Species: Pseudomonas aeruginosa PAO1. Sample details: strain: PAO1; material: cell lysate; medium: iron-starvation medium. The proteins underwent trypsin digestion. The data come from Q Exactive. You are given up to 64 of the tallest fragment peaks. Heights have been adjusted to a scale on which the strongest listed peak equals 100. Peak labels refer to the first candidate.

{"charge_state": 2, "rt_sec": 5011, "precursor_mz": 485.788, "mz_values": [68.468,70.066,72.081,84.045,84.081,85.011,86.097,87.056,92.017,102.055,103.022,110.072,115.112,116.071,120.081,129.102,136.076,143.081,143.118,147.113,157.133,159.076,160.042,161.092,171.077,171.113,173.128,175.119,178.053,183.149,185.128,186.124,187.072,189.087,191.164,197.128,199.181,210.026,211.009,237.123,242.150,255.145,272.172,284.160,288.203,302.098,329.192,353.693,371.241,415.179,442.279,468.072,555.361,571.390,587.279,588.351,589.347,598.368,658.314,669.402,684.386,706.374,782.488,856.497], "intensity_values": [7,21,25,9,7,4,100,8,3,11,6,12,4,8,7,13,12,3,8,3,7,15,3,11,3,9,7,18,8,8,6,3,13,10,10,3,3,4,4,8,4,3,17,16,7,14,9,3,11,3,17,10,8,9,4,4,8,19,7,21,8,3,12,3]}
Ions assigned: y1 +R = 175.119 | y2 +P = 272.172 | y3 +V = 371.241 | y5 +NL = 598.368 | y6 +A = 669.402 | y7 +L = 782.488 | b2 +ST = 189.087 | y2-NH3 = 255.145 | b2-H2O = 171.077 | b3-H2O = 284.160 | a2 = 161.092 | internal LA-CO = 157.133 | internal LA = 185.128 | internal VP = 197.128 | immonium P = 70.066 | immonium V = 72.081 | immonium L/I = 86.097 | immonium N = 87.056
Proposed peptide: STLANLVPR
Estimated confidence: firm, 99%
Also possible: none in contention
Mods: none | Elemental formula: C42H75N13O13 | Calculated monoisotopic mass: 969.5607 Da | Intensity explained: 49% | Bond coverage: 6 of 8 | From protein: ATP-dependent lipid A-core flippase (msbA, Q9HUG8) | Protein positions: 397-405 | Species: Pseudomonas aeruginosa